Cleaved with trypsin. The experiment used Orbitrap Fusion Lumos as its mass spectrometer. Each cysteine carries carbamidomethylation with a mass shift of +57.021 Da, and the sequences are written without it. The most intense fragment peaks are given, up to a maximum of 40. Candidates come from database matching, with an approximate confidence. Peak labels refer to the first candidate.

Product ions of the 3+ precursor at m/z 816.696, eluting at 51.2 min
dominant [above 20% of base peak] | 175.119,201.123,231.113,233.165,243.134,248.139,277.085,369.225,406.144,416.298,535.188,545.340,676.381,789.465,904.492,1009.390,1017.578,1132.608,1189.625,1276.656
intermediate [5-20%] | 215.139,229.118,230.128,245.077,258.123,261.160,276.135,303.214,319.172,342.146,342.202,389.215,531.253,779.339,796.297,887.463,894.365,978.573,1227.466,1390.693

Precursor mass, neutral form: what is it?
First m/z − 1.00728, then × 3: 2447.066 Da.

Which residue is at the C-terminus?
R, arginine.

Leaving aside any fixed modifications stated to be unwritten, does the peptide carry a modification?
Yes. Modification entry: oxidation on M3.

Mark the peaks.
y1 = 175.119 | y2 = 303.214 | y3 = 416.298 | y4 = 545.340 | y5 = 676.381 | y6 = 789.465 | y7 = 904.492 | y8 = 1017.578 | y9 = 1132.608 | y10 = 1189.625 | y11 = 1276.656 | y12 = 1390.693 | b2 = 276.135 | y7-NH3 = 887.463 | b2-H2O = 258.123 | b3-NH3 = 406.144 | b4-NH3 = 535.188 | b6-H2O = 796.297 | a2 = 248.139 | internal DI-CO = 201.123 | internal EL-CO = 215.139 | internal DI = 229.118 | internal EL = 243.134 | internal DE = 245.077 | internal M(+15.99)E = 277.085 | internal IDI = 342.202

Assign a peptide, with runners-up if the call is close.
#1 QFM(+15.99)EFDEDNSGDIDIMELKR	secure, 99%

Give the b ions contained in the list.
b2.

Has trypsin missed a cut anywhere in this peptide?
After K19; 1 in total.

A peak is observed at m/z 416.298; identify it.
That peak, m/z 416.298, is y3: the last 3 residues (LKR), charge 1+.

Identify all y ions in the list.
y1, y2, y3, y4, y5, y6, y7, y8, y9, y10, y11 and y12.